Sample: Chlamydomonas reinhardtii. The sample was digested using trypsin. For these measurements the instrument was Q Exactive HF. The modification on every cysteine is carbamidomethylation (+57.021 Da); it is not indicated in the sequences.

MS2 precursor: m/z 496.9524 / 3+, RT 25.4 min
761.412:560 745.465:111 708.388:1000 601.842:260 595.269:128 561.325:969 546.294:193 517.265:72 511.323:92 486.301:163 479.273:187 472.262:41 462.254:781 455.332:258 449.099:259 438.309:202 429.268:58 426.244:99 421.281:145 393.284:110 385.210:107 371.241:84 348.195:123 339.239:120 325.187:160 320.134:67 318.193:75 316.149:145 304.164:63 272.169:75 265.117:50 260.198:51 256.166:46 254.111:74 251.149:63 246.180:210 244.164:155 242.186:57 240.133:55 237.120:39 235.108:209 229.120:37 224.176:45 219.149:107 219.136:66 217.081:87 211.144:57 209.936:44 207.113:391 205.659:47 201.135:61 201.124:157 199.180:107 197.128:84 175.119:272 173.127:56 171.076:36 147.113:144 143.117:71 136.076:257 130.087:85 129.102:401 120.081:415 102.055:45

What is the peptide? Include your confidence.
KLPVQSGAFVSEVK
Estimated probability: 0.99

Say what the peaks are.
y6 (708.388); y5 (561.325); y4 (462.254); y7-H2O (761.412); imm(F) (120.081); y1-H2O (129.102); y2 (246.180); b4 (438.309); int(PVQ) (325.187); int(EV-CO) (201.124); int(VSE) (316.149); b4-NH3 (421.281); y1 (147.113); b3 (339.239); int(SE) (217.081); y1-NH3 (130.087); int(PV) (197.128); b6-H2O^2 (318.193); y10-H2O^2 (517.265); b4-NH3^2 (211.144); b2 (242.186); b2-H2O (224.176); imm(E) (102.055); int(EV) (229.120)

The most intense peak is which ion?
For m/z 708.388, the assignment is y6: the last 6 residues (FVSEVK), charge 1+.